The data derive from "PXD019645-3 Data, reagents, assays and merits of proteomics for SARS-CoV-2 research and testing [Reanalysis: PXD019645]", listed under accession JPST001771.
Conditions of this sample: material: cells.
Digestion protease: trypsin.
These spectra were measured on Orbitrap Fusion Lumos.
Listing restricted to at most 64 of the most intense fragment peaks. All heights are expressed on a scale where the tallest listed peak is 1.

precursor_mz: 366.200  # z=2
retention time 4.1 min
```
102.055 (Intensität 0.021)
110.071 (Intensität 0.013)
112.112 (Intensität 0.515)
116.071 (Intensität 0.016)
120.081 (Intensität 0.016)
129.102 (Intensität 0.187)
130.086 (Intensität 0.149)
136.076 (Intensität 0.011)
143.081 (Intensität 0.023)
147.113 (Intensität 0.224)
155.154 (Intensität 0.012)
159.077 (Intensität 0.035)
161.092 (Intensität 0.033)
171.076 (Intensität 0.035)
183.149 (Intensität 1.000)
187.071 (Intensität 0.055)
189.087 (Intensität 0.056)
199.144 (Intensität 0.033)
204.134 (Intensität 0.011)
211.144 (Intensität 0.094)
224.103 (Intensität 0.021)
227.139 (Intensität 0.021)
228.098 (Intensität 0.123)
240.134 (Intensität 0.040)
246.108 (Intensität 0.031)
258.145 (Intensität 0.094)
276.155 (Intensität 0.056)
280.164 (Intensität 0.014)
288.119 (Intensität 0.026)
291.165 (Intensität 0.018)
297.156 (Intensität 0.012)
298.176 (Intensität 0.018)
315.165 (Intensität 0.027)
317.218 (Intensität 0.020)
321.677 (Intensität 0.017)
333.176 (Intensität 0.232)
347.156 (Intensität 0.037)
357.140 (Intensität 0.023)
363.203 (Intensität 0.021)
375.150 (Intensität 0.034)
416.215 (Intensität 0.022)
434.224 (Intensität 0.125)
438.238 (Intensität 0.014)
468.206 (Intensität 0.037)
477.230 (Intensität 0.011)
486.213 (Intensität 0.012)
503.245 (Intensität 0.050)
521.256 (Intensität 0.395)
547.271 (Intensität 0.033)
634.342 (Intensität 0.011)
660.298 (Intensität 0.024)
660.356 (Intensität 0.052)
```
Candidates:
1. PLSASEK, probability 75%
Peak annotations:
183.149 → a2
521.256 → y5
147.113 → y1
129.102 → y1-18
130.086 → y1-17
434.224 → y4
228.098 → internal SAS-18
211.144 → b2
258.145 → y2-18
276.155 → y2
503.245 → y5-18
159.077 → internal SA
375.150 → internal SASE
246.108 → internal SAS
288.119 → internal ASE
416.215 → y4-18
102.055 → imm E
298.176 → b3
438.238 → b5-18
280.164 → b3-18
634.342 → y6